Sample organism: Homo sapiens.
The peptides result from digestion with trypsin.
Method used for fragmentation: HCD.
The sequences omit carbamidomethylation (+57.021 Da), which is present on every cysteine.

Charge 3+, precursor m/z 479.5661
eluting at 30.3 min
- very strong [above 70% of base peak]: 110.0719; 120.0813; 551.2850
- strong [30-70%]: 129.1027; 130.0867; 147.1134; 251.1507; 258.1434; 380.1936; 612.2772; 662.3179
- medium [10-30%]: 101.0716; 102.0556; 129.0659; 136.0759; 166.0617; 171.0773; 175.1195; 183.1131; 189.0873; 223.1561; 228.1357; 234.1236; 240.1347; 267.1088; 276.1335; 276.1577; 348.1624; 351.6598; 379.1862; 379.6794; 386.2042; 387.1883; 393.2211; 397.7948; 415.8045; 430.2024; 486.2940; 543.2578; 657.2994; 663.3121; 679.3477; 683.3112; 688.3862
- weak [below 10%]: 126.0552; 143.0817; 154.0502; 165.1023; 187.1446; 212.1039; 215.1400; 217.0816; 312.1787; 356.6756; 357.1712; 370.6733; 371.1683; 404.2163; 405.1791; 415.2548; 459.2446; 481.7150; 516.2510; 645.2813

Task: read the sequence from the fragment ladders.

Converting the precursor at m/z 479.5661 (3+) to neutral mass gives 1435.676 Da.

y series, C-terminal end first, starting from the mass of water plus a proton (19.018):
y1 147.1134: +128.0956 = K
y2 276.1577: +129.0443 = E
y3 404.2163: +128.0586 = Q
y4 551.2850: +147.0687 = F
y5 679.3477: +128.0627 = Q
Mass difference, last y ion to MH+: 757.34 = a stretch of undetermined residues

b ions read from the N-terminal end; the starting point is a proton (1.007):
b2 251.1507: +250.1434 = a gap that could be H + L/I
b3 380.1936: +129.0429 = E
b4 543.2578: +163.0642 = Y
b5 657.2994: +114.0416 = N

b 657.2994 plus y 679.3477 differs from the neutral mass plus two protons by 101.04 = T

Sequence with mass gaps: (250.1434 Da)EYNTQFQEK.

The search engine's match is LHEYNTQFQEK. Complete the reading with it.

LH accounts for the 250.1434 gap (calc. 250.143).
The whole peptide comes to 1435.673 Da, against 1435.676 measured.

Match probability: 99%
Peak assignments:
101.0716,imm. Q
102.0556,imm. E
110.0719,imm. H
120.0813,imm. F
129.1027,y1-18
130.0867,y1-17
136.0759,imm. Y
147.1134,y1
223.1561,a2
251.1507,b2
258.1434,y2-18
267.1088,HE internal
276.1335,QF internal
276.1577,y2
370.6733,b6-18(2+)
371.1683,b6-17(2+)
379.6794,b6(2+)
380.1936,b3
386.2042,y3-18
387.1883,y3-17
404.2163,y3
405.1791,FQE internal
543.2578,b4
551.2850,y4
657.2994,b5
662.3179,y5-17
679.3477,y5